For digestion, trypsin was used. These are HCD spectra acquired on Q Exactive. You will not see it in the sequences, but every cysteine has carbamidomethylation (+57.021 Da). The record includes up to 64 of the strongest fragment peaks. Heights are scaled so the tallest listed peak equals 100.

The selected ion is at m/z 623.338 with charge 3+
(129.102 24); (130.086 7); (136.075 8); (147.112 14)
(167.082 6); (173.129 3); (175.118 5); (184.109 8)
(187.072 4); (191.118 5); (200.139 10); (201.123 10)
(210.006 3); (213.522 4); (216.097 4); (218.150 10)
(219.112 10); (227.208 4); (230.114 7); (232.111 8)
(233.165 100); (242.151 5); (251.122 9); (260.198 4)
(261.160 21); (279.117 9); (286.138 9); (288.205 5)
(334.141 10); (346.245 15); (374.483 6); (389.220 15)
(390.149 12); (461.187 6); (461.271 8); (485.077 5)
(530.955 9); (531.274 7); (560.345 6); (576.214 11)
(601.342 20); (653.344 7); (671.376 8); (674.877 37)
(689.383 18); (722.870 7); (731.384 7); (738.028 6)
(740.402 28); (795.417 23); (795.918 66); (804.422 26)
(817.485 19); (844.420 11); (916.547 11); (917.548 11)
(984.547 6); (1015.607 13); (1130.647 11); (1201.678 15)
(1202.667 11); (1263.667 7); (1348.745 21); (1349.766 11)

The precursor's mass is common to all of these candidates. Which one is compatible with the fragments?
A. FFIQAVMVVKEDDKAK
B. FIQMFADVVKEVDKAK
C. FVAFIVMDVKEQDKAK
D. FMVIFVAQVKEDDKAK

Option B.

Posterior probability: 99%
Peak annotations: [(233.165, "a2"), (795.918, "y14-17(2+)"), (674.877, "y12(2+)"), (740.402, "y13(2+)"), (804.422, "y14(2+)"), (129.102, "y1-18"), (795.417, "y14-18(2+)"), (261.160, "b2"), (1348.745, "y12"), (601.342, "y11(2+)"), (817.485, "y7"), (689.383, "y6"), (389.220, "b3"), (1201.678, "y11"), (346.245, "y3"), (147.112, "y1"), (1015.607, "y9"), (1130.647, "y10"), (917.548, "y8 isotope"), (916.547, "y8"), (201.123, "y2-17"), (219.112, "int(FA)"), (218.150, "y2"), (200.139, "y2-18"), (334.141, "int(FAD)"), (251.122, "int(MF-28)"), (286.138, "int(ADV)"), (279.117, "int(MF)"), (461.271, "y4"), (671.376, "y6-18"), (130.086, "y1-17"), (731.384, "y13-18(2+)"), (560.345, "y5"), (242.151, "int(IQ)"), (191.118, "int(FA-28)"), (187.072, "int(AD)")]